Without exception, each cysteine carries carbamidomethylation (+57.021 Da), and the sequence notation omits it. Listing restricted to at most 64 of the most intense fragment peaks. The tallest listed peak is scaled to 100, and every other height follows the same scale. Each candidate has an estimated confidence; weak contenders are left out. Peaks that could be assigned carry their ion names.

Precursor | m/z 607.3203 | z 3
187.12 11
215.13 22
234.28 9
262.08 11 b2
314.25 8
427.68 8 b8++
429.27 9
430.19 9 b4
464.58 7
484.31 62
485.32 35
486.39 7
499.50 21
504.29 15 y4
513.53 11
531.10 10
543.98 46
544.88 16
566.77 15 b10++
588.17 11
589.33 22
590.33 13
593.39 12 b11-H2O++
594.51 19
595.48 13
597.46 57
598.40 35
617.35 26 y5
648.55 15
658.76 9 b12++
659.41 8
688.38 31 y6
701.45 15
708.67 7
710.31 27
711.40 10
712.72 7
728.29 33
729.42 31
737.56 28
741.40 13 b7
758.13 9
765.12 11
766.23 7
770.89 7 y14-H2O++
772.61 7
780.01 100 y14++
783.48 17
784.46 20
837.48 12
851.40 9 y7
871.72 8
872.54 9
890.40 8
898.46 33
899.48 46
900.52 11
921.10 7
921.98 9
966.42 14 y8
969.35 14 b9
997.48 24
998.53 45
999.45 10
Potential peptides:
1) NFPATPLLDYAIEVEK | 0.99
PTMs: none
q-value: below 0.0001
Observed mass: 1818.939 Da
Order taken from the database: N1-F2, P3-A4, T5-L7, E13-K16

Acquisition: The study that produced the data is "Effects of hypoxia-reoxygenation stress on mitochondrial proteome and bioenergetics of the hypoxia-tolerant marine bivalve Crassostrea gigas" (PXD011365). Derived from Magallana gigas. Proteins were cut into peptides with trypsin. Fragment m/z values are accurate only to about 0.5.